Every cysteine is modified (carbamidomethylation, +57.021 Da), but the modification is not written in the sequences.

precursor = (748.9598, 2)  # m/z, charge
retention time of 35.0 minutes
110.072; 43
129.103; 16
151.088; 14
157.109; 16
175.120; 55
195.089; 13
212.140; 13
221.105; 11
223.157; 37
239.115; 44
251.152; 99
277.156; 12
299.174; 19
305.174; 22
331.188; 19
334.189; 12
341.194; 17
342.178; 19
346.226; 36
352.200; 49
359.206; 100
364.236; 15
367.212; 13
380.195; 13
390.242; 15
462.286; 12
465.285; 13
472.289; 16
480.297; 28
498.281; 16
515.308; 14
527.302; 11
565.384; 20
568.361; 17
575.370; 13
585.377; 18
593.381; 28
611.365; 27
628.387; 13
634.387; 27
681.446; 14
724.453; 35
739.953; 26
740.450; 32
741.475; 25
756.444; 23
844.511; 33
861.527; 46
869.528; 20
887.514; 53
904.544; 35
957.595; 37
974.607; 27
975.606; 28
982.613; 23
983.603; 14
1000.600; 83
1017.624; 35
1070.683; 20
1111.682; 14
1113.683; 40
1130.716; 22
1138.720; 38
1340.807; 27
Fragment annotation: y1 +R = 175.120 | y3 +PS = 359.206 | y4 +R = 515.308 | y5 +L = 628.387 | y6 +I = 741.475 | y7 +Y = 904.544 | y8 +L = 1017.624 | y9 +L = 1130.716 | y10++ +H = 634.387 | b3 +KTH = 367.212 | b4 +L = 480.297 | b5 +L = 593.381 | b6 +Y = 756.444 | b7 +I = 869.528 | b8 +L = 982.613 | b9 +R = 1138.720 | y1-H2O = 157.109 | y3-H2O = 341.194 | y3-NH3 = 342.178 | y4-NH3 = 498.281 | y5-NH3 = 611.365 | y6-NH3 = 724.453 | y7-NH3 = 887.514 | y8-NH3 = 1000.600 | y9-NH3 = 1113.683 | b2-H2O = 212.140 | b4-H2O = 462.286 | b5-H2O = 575.370 | a5 = 565.384 | prec-H2O++ = 739.953 | prec-NH3++ = 740.450 | internal TH-H2O = 221.105 | internal HL-CO = 223.157 | internal TH = 239.115 | internal HL = 251.152 | internal LY = 277.156 | internal THL-H2O = 334.189 | internal THL = 352.200 | internal HLL = 364.236 | internal LLY = 390.242 | internal THLL = 465.285 | internal HLLY = 527.302 | imm(H) = 110.072
Best hit: KTHLLYILRPSR [very strong]
Molecular formula: C69H117N21O16; Precursor mass error: +4.2 ppm; Explained intensity: 74%; Source protein: Dickkopf-like protein 1 (DKKL1, Q9UK85); Taxon: Homo sapiens; Stretches of unproven order: K1-T2, P10-S11

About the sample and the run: The sample originates from Homo sapiens. Protease used: trypsin. Note that fragmentation was by HCD.